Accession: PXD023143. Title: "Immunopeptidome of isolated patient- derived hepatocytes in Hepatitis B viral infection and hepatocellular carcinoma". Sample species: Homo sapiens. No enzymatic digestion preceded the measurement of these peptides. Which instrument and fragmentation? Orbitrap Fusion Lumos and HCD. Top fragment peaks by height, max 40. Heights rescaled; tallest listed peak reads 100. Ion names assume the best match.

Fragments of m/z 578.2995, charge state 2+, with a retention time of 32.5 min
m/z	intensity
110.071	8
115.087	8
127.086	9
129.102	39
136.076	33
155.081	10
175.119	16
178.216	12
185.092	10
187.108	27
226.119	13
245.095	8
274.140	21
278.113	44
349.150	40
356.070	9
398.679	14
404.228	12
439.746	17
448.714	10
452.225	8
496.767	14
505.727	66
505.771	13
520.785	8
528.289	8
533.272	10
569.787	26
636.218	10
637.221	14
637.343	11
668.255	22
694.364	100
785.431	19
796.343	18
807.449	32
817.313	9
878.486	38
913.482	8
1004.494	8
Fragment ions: 175.12: y(1) +R | 452.23: y(3) +YN | 637.34: y(5) +GK | 694.36: y(6) +G | 807.45: y(7) +I | 404.23: y(7)^2+ | 878.49: y(8) +A | 439.75: y(8)^2+ | 496.77: y(9)^2+ +N | 278.11: b(2) +YN | 349.15: b(3) +A | 569.79: prec-17^2+ | 136.08: imm(Y)
Leading candidate: YNAIGGKYNR, 99%
PTMs: none; Elemental formula: C51H78N16O15; Precursor error: +1.0 ppm; Cleavages seen: 7 of 9; Organism: Homo sapiens; Stretches of unproven order: G6-K7, Y8-N9